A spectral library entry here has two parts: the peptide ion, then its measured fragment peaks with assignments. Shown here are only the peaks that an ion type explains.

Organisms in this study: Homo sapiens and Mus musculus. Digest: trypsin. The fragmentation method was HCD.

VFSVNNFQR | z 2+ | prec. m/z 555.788
<pre>
(112.086 4) <immonium R-NH3>
(120.081 71) <immonium F>
(175.119 16) <y1+>
(219.150 48) <a2+>
(247.144 16) <b2+>
(316.166 10) <b3-H2O+>
(450.244 4) <y3+>
(564.286 6) <y4+>
(661.306 4) <y5-NH3+>
(678.332 34) <y5+>
(777.400 19) <y6+>
(864.432 100) <y7+>
(1011.501 18) <y8+>
</pre>
Assignment confidence: secure, 99%

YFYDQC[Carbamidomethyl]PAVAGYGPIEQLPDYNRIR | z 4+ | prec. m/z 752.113
<pre>
(120.081 58) <immonium F>
(129.066 5) <int. AG>
(133.043 11) <immonium C(cam)>
(136.076 100) <immonium Y>
(143.118 8) <int. AV-CO>
(171.113 8) <int. AV>
(175.120 10) <y1+>
(244.093 9) <int. DQ>
(268.167 6) <int. PAV>
(283.143 35) <a2+>
(292.129 8) <int. AGY>
(311.140 9) <b2+>
(396.226 6) <int. PAVAG>
(505.278 9) <y12+++>
(652.342 14) <y10++>
(708.885 6) <y11++>
(721.409 8) <y5+>
(757.410 37) <y12++>
(785.921 43) <y13++>
(867.459 25) <y14++>
(877.318 21) <b6+>
(895.963 85) <y15++>
(916.465 9) <y7-NH3+>
(931.482 96) <y16++>
(981.021 28) <y17++>
(1065.067 17) <y19++>
</pre>
Assignment confidence: secure, 99%

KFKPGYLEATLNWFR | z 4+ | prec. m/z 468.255
<pre>
(120.081 100) <immonium F>
(136.076 52) <immonium Y>
(159.092 36) <immonium W>
(173.092 9) <int. AT>
(175.119 43) <y1+>
(215.139 24) <int. TL>
(228.133 10) <int. LN>
(243.133 14) <int. LE>
(276.170 11) <b2+>
(322.187 43) <y2+>
(508.268 35) <y3+>
(517.787 17) <b9++>
(559.309 13) <b10-H2O++>
(568.314 12) <b10++>
(605.284 30) <y4-NH3+>
(622.306 69) <y4+>
</pre>
Assignment confidence: secure, 99%